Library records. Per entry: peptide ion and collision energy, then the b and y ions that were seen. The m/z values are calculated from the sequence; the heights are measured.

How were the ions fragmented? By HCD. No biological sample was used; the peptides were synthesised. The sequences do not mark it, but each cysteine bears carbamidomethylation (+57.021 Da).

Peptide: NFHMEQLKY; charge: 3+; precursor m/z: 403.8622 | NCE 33
182.081|42.0 = y1
310.176|100.0 = y2
399.178|17.4 = b3
423.260|33.3 = y3
474.734|8.7 = y7++
530.218|2.9 = b4
548.268|2.9 = y8++
551.319|5.8 = y4
659.261|5.8 = b5
680.361|4.3 = y5
811.402|7.2 = y6

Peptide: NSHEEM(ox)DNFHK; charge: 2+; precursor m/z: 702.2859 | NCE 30
147.113|16.3 = y1
284.172|25.6 = y2
339.141|23.3 = b3
431.240|7.0 = y3
468.184|18.6 = b4
545.283|18.6 = y4
597.226|14.0 = b5
601.748|100.0 = y9++
629.233|18.6 = b10++
645.264|20.9 = y10++
660.310|4.7 = y5
807.345|7.0 = y6
859.289|9.3 = b7
936.388|25.6 = y7
973.332|4.7 = b8
1065.431|37.2 = y8
1120.400|18.6 = b9

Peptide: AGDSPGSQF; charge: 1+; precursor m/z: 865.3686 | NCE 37
129.066|22.0 = b2
166.086|11.0 = y1
244.093|34.0 = b3
294.145|25.0 = y2
331.125|35.0 = b4
381.177|11.0 = y3
428.178|7.0 = b5
438.198|5.0 = y4
485.199|11.0 = b6
535.251|100.0 = y5
572.231|6.0 = b7
622.283|5.0 = y6
700.290|2.0 = b8

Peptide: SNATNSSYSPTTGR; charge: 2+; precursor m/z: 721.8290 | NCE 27
175.119|3.0 = y1
202.082|78.0 = b2
232.140|16.0 = y2
273.119|62.0 = b3
333.188|10.0 = y3
374.167|32.0 = b4
434.236|6.0 = y4
488.210|10.0 = b5
531.289|100.0 = y5
535.249|2.0 = y10++
575.242|11.0 = b6
585.773|7.0 = y11++
618.321|100.0 = y6
621.291|7.0 = y12++
662.274|5.0 = b7
678.313|3.0 = y13++
781.384|76.0 = y7
825.337|4.0 = b8
868.416|84.0 = y8
912.369|5.0 = b9
955.448|88.0 = y9
1069.491|85.0 = y10
1170.539|57.0 = y11
1241.576|15.0 = y12

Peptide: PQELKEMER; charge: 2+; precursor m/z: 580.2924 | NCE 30
175.119|38.0 = y1
226.119|55.0 = b2
304.162|2.0 = y2
355.161|37.0 = b3
435.202|14.0 = y3
468.245|11.0 = b4
531.766|31.0 = y8++
564.245|27.0 = y4
692.340|37.0 = y5
805.424|39.0 = y6
934.466|100.0 = y7
985.466|9.0 = b8
1062.525|24.0 = y8

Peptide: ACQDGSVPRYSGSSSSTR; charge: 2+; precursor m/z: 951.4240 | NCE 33
175.119|6.0 = y1
232.075|2.0 = b2
475.161|2.0 = b4
592.786|6.0 = y11++
642.321|2.0 = y12++
681.316|2.0 = y7
714.347|100.0 = y14++
768.348|3.0 = y8
771.861|3.0 = y15++
835.890|2.0 = y16++
931.412|4.0 = y9

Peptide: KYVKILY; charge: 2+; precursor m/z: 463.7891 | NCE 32
182.081|100.0 = y1
292.166|15.6 = b2
295.165|46.9 = y2
316.710|15.6 = b5++
391.234|68.7 = b3
408.249|12.5 = y3
519.329|31.2 = b4
536.344|34.4 = y4
632.413|50.0 = b5
635.413|34.4 = y5
745.497|15.6 = b6
798.476|28.1 = y6

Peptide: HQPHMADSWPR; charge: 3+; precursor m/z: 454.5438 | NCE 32
175.119|14.0 = y1
250.622|87.0 = b4++
266.125|54.0 = b2
272.172|28.0 = y2
316.142|23.0 = b5++
351.661|12.0 = b6++
363.178|8.0 = b3
409.174|15.0 = b7++
452.690|3.0 = b8++
458.251|11.0 = y3
500.236|100.0 = b4
545.283|89.0 = y4
548.753|9.0 = y9++
631.277|2.0 = b5
660.310|67.0 = y5
731.347|99.0 = y6
862.388|52.0 = y7
904.373|3.0 = b8
999.447|7.0 = y8

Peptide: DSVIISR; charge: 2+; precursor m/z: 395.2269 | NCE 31
175.119|18.0 = y1
203.066|16.0 = b2
244.663|1.0 = y4++
262.151|14.0 = y2
302.135|4.0 = b3
375.235|57.0 = y3
488.319|100.0 = y4
587.388|28.0 = y5
674.420|2.0 = y6

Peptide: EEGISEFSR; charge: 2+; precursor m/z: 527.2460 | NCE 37
175.119|11.0 = y1
259.092|5.0 = b2
262.151|7.0 = y2
316.114|5.0 = b3
409.219|23.0 = y3
538.262|15.0 = y4
625.294|100.0 = y5
738.378|6.0 = y6
795.400|40.0 = y7
924.442|3.0 = y8

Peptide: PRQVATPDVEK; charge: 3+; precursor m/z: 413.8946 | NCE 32
147.113|21.0 = y1
191.614|14.0 = b3++
241.148|30.0 = b4++
254.161|26.0 = b2
276.155|27.0 = y2
276.666|17.0 = b5++
294.155|47.0 = y5++
327.190|2.0 = b6++
344.679|2.0 = y6++
375.224|33.0 = y3
382.220|53.0 = b3
481.288|63.0 = b4
490.251|39.0 = y4
552.325|78.0 = b5
587.304|100.0 = y5
653.373|14.0 = b6
688.351|20.0 = y6
759.388|5.0 = y7
865.453|4.0 = b8